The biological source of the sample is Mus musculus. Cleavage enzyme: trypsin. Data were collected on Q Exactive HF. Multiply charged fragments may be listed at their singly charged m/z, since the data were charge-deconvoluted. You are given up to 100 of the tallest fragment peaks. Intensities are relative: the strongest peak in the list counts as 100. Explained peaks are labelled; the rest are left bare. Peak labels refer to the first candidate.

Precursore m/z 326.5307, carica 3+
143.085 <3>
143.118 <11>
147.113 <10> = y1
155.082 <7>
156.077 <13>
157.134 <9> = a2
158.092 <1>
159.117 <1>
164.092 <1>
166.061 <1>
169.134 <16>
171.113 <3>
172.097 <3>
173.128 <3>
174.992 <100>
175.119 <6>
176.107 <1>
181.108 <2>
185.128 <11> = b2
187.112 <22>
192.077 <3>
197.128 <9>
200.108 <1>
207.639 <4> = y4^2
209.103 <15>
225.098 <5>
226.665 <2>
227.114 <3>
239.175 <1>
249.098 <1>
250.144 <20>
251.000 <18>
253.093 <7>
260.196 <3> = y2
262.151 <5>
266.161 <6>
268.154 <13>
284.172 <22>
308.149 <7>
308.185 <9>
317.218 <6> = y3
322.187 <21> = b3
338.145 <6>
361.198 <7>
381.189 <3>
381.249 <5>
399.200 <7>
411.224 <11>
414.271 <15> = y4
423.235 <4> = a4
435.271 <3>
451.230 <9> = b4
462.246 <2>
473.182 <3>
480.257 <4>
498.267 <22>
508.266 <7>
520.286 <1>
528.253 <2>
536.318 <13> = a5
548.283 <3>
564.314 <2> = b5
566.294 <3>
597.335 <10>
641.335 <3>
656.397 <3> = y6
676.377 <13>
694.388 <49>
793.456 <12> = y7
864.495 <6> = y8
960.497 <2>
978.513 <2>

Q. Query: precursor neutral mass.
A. Evaluating 3 × (m/z − 1.00728) gives 976.570 Da.

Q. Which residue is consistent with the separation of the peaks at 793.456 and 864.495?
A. The residue mass of alanine (A) is 71.037, which matches the gap of 71.039.

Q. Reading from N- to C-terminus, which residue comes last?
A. K (lysine).

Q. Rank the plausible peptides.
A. LAHELPGIK
Probability: 99%
Runners-up: n/a
Probably mixed in: LAVPVVDHK, charge 3, m/z 326.53; its peaks: y2 284.17, b4 381.25, y3 399.20, y4 498.27, y5 597.34, y6 694.39